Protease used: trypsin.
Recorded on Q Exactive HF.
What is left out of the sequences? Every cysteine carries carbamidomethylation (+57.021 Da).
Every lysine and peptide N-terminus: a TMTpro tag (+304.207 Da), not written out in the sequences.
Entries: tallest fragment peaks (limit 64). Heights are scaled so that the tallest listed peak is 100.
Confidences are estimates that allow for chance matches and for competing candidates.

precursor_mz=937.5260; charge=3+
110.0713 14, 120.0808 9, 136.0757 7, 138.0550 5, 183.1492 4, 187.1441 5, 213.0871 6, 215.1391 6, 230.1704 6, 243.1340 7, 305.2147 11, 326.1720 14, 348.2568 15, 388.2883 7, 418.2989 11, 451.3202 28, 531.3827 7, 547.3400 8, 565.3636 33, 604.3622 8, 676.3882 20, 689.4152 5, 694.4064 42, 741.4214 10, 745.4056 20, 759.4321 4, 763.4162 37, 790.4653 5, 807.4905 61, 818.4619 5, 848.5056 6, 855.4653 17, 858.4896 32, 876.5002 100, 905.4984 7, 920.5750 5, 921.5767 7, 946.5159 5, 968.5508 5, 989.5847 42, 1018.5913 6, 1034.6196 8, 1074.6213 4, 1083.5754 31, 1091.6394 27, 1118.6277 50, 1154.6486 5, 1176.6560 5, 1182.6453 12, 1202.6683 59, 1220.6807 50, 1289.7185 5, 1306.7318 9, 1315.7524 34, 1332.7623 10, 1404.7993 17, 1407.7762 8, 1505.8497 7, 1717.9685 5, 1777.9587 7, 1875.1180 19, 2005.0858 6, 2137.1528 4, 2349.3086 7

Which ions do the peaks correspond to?
y1 +K 451.3202; y2 +N 565.3636; y3 +E 694.4064; y4 +L 807.4905; y5 +I 920.5750; y6 +N 1034.6196; y7 +G 1091.6394; y9 +SQ 1306.7318; y10 +T 1407.7762; b1 +L 418.2989; b2 +E 547.3400; b3 +E 676.3882; b4 +S 763.4162; b5 +L 876.5002; b6 +L 989.5847; b7 +E 1118.6277; b9 +TL 1332.7623; y4-NH3 790.4653; y7-NH3 1074.6213; y8-NH3 1202.6683; b4-H2O 745.4056; b5-H2O 858.4896; a5 848.5056; int(TL-CO) 187.1441; int(TL) 215.1391; int(LE) 243.1340; tag ion 305.2147

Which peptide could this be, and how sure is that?
  LEESLLETLATSQGNILENK | very high, 99%

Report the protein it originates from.
Cytoplasmic dynein 2 heavy chain 1 (Dync2h1, Q9JJ79), residues 3435 to 3454.

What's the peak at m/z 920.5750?
The ion y5 gives the peak at m/z 920.5750; it corresponds to the last 5 residues (ILENK), charge 1+.